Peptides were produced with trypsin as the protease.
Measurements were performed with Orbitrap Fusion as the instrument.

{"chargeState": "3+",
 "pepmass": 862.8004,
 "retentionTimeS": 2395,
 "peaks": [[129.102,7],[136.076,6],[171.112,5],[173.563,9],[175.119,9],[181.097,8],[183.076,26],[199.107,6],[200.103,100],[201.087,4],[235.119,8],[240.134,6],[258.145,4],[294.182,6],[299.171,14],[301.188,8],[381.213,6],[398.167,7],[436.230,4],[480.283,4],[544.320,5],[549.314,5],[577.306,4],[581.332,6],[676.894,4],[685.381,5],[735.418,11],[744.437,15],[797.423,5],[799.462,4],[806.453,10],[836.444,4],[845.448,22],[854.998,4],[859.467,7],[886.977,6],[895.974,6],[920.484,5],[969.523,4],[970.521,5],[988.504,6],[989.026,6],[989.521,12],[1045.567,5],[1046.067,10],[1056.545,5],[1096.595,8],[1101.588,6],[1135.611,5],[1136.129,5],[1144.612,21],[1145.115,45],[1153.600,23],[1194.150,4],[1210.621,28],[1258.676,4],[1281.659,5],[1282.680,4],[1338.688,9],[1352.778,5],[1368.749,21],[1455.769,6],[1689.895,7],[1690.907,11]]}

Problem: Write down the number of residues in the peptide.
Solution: Length: 24 residues.

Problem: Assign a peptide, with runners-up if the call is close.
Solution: AQVPTISVTPHSPGLLEDSLQQLR
How sure: firm, 99%

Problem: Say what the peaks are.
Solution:
200.103 b2
1145.115 y21++ isotope
183.076 b2-NH3
845.448 y15++
1144.612 y21++
1368.749 y12
744.437 y6
299.171 b3
989.521 y18++ isotope
1690.907 y15 isotope
1046.067 y19++ isotope
175.119 y1
181.097 internal PT-H2O
235.119 internal PH
1689.895 y15
859.467 y7
1101.588 y9
1455.769 y13
895.974 y16++
886.977 y16-H2O++
988.504 y8
989.026 y18++
199.107 internal PT
171.112 internal GL
544.320 y4
1045.567 y19++
1135.611 y21-H2O++
836.444 y15-H2O++
1194.150 y22++

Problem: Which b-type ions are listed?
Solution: b2 and b3.